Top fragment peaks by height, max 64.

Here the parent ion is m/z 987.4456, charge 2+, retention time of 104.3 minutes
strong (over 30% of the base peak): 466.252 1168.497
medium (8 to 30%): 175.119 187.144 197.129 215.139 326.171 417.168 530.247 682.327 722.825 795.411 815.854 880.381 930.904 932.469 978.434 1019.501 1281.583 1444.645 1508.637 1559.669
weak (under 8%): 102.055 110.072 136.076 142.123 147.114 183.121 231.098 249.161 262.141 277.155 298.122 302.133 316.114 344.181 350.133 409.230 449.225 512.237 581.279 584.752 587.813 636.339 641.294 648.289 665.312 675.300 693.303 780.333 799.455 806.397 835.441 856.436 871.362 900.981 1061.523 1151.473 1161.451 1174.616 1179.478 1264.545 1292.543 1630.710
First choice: LTEADYLC(+45.99)SHLTDGPHR
Confidence: 99%
Theoretical neutral mass: 1972.8771 Da; Precursor mass error: -0.2 ppm; Share of listed intensity explained: 88%; Source protein: Tudor-interacting repair regulator protein (NUDT16L1, Q9IAY5); Species: Gallus gallus; Neutral mass: 1972.877 Da; Residues whose order the peaks leave open: P15-H16
Identified fragments: {"102.055": "imm. E", "110.072": "imm. H", "136.076": "imm. Y", "175.119": "y1", "187.144": "a2", "197.129": "b2-H2O", "215.139": "b2", "231.098": "internal-TE", "249.161": "internal-YL-CO", "277.155": "internal-YL", "302.133": "internal-TEA", "316.114": "internal-EAD", "326.171": "b3-H2O", "344.181": "b3", "350.133": "internal-ADY", "409.230": "y3", "449.225": "y4-NH3", "466.252": "y4", "512.237": "b5-H2O", "530.247": "b5", "581.279": "y5", "584.752": "y10^2", "641.294": "y11^2", "665.312": "a6", "675.300": "b6-H2O", "682.327": "y6", "693.303": "b6", "722.825": "y12^2", "780.333": "y13^2", "795.411": "y7", "806.397": "b7", "815.854": "y14^2", "880.381": "y15^2", "930.904": "y16^2", "932.469": "y8", "978.434": "precursor-H2O^2", "1019.501": "y9", "1151.473": "y10-NH3", "1168.497": "y10", "1179.478": "b10", "1264.545": "y11-NH3", "1281.583": "y11", "1444.645": "y12", "1508.637": "b13", "1559.669": "y13", "1630.710": "y14"}

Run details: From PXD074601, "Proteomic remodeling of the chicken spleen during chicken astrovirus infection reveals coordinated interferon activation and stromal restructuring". The sample comes from Gallus gallus. Sample details: strain: specific-pathogen-free White Leghorn; material: spleen; time: 4 days post-infection. The proteins were cleaved with trypsin. The data come from Q Exactive.